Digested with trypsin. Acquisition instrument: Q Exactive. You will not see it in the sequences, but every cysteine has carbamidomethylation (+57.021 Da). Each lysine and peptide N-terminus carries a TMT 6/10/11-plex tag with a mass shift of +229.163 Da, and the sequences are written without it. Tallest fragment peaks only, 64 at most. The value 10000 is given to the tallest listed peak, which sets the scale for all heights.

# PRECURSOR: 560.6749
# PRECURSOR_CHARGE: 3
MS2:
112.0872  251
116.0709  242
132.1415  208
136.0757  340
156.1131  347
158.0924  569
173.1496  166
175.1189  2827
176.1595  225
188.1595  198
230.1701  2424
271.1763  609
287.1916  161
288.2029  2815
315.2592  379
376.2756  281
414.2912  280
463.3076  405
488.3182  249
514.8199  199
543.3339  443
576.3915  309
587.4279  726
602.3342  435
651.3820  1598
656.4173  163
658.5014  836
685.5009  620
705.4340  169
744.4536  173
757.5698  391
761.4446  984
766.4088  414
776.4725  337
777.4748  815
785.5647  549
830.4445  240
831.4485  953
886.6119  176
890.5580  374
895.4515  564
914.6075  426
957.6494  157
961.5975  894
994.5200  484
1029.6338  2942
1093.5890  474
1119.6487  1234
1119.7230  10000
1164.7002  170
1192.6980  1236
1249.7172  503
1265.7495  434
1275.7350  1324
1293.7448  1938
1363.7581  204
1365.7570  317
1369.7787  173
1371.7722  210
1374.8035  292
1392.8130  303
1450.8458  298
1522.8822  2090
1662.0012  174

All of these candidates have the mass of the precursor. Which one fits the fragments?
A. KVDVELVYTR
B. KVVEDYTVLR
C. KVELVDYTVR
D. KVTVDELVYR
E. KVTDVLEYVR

Answer B: KVVEDYTVLR. How many b and y ions match? 6 for A, 15 for B, 4 for C, 5 for D and 4 for E.

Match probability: 0.99
Peak identities: b5 (1029.63); y1 (175.12); y2 (288.20); whole tag (230.17); b7 (1293.74); y5 (651.38); b7-H2O (1275.74); b6 (1192.70); a2 (658.50); b1 (587.43); y2-NH3 (271.18); y1-NH3 (158.09); y7 (895.45); b3 (785.56); y8 (994.52); y9 (1093.59); a7 (1265.75); b4 (914.61); y6 (766.41); a3 (757.57); imm. Y (136.08); b8 (1392.81); b8-H2O (1374.80); imm. R-NH3 (112.09); y4 (488.32); a4 (886.61); b9-H2O^2+ (744.45); a6 (1164.70)